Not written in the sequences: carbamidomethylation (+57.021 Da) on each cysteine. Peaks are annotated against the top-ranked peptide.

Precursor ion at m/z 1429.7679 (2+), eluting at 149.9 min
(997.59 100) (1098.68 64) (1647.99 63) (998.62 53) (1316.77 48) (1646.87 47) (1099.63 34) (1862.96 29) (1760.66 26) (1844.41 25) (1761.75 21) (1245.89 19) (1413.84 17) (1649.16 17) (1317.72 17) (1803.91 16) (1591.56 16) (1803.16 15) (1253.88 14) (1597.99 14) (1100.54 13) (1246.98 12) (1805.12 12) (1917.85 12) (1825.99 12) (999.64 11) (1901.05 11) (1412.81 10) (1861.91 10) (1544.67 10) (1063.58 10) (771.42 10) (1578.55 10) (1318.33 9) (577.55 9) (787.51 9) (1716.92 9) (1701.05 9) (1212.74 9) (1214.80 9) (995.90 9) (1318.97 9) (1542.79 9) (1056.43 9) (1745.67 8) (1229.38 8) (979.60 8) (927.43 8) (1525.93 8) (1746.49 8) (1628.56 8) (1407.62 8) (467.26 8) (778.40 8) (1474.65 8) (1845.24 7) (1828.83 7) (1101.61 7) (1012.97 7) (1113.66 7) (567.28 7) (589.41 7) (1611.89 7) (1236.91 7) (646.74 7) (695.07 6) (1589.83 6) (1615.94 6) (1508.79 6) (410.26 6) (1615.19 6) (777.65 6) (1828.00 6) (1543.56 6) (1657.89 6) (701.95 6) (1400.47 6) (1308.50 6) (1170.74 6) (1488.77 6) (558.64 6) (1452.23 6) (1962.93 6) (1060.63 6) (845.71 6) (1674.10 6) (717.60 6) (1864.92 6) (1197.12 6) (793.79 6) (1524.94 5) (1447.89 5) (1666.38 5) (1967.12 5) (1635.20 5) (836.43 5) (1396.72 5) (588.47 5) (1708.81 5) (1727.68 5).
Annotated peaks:
588.47  y(6)
787.51  y(8)
997.59  y(10)
1098.68  y(11)
1245.89  y(12)
1316.77  y(13)
1589.83  y(15)
1646.87  y(16)
1803.16  y(18)
1056.43  b(10)
1113.66  b(11)
1212.74  b(12)
1542.79  b(15)
1861.91  b(18)
979.60  y(10)-H2O
1412.81  y(14)-NH3
998.62  y(10) isotope
1099.63  y(11) isotope
1246.98  y(12) isotope
1317.72  y(13) isotope
Rank 1: SGLLDTLQNNGVGCIAFTPLAQGLLTGK (90%)
Modifications: only the fixed ones
Chemical formula: C125H208N34O40S
Theoretical neutral mass: 2857.5008 Da
Precursor mass error: +7.2 ppm
Share of listed intensity explained: 39%
Backbone bonds with an ion: 10 of 27
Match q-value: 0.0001
From protein: L-glyceraldehyde 3-phosphate reductase (gpr, Q8X529)
Residues: 206-233
Taxon: Escherichia coli
Measured neutral mass: 2857.521 Da

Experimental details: The sample comes from Escherichia coli. The sample: material: cells. Protease for the digest: trypsin. The instrument was LTQ Orbitrap Elite, and the fragmentation method was CID. Fragment tolerance: 0.5 m/z.